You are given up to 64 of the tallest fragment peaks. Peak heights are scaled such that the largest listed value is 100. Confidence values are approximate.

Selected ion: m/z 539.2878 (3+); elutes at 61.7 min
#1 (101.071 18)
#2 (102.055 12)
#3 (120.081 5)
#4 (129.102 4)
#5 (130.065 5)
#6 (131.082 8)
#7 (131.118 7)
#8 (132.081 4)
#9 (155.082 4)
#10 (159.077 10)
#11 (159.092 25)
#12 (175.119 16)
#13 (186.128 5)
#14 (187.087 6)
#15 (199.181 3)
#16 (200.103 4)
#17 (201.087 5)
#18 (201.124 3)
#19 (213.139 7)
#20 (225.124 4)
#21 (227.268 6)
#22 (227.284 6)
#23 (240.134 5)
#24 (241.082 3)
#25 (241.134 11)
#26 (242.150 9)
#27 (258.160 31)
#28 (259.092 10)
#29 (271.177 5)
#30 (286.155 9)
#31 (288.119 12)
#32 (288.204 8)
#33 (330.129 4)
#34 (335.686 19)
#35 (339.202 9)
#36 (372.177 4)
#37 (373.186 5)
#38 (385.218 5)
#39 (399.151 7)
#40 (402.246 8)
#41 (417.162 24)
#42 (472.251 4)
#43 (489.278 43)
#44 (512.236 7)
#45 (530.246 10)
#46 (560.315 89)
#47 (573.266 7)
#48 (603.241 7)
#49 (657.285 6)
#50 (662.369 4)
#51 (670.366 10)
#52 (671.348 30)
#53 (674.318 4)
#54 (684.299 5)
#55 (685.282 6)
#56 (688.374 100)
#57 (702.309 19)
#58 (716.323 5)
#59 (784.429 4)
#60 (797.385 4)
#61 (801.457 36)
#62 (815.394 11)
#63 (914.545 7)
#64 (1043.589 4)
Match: WVSAEEILQASNLR (99%)
PTMs: none
Chemical formula: C71H114N20O23
Precursor mass error: +3.1 ppm
Explained intensity: 81%
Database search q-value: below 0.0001
Observed mass: 1614.842 Da
Peak assignments: immonium Q at 101.071, immonium E at 102.055, internal SA-CO at 131.082, internal SA at 159.077, immonium W at 159.092, y1+ at 175.119, internal QA at 200.103, internal AE at 201.087, internal EE-H2O at 241.082, internal LQ at 242.150, a2+ at 258.160, internal EE at 259.092, y2-NH3+ at 271.177, b2+ at 286.155, internal SAE at 288.119, y2+ at 288.204, internal AEE at 330.129, y6-H2O++ at 335.686, internal EEI at 372.177, b3+ at 373.186, y3-NH3+ at 385.218, y3+ at 402.246, internal SAEE at 417.162, y4-NH3+ at 472.251, y4+ at 489.278, y5+ at 560.315, b5+ at 573.266, y6-H2O+ at 670.366, y6-NH3+ at 671.348, a6+ at 674.318, b6-H2O+ at 684.299, y6+ at 688.374, b6+ at 702.309, y7-NH3+ at 784.429, b7-H2O+ at 797.385, y7+ at 801.457, b7+ at 815.394, y8+ at 914.545, y9+ at 1043.589

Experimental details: Proteins were cut into peptides with trypsin. Tandem mass spectra were obtained by HCD.